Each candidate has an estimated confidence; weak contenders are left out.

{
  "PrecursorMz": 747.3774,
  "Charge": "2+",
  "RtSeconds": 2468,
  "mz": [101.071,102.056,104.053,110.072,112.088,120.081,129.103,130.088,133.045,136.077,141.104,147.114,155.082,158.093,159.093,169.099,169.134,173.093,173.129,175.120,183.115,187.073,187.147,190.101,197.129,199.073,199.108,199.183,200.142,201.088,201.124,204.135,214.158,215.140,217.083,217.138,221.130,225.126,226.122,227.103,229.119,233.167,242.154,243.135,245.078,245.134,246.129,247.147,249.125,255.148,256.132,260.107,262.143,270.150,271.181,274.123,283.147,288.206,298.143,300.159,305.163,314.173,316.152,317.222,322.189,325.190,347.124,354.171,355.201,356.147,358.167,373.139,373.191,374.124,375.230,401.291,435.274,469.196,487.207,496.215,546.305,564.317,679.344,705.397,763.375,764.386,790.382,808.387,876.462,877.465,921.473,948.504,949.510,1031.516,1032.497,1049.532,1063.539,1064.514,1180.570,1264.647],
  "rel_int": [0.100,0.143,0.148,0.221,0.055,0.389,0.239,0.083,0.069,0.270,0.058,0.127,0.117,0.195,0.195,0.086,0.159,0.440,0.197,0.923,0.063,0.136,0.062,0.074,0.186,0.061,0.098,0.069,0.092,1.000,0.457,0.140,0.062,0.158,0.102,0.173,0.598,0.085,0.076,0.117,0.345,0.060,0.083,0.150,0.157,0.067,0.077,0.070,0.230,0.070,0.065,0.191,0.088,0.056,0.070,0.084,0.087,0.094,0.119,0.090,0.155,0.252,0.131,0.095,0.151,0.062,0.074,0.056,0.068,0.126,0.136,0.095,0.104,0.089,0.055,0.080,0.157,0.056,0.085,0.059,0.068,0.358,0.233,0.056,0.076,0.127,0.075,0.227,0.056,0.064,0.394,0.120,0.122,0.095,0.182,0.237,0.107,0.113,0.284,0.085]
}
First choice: AEIMQLEDELFR, probability 0.99
PTMs: none; Cleavages seen: 10 of 11; Measured neutral mass: 1492.740 Da
Explained peaks:
ion	m/z
y1	175.120
y2	322.189
y3	435.274
y4	564.317
y5	679.344
y6	808.387
y7	921.473
y8	1049.532
y9	1180.570
b2	201.088
b3	314.173
y1-NH3	158.093
y2-NH3	305.163
y4-H2O	546.305
y6-H2O	790.382
y8-H2O	1031.516
y8-NH3	1032.497
a2	173.093
IMQ internal	373.191
EDE internal	374.124
LEDE internal	487.207
imm. Q	101.071
imm. E	102.056
imm. M	104.053
imm. R-NH3	112.088
imm. F	120.081

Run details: Organisms in this study: Rattus norvegicus and Clonorchis sinensis. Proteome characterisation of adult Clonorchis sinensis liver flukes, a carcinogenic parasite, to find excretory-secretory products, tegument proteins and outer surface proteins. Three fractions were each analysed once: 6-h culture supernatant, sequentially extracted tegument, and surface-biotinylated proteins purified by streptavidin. Sample details: time: adult stage. The proteins were cleaved with trypsin. For these measurements the instrument was LTQ Orbitrap Elite.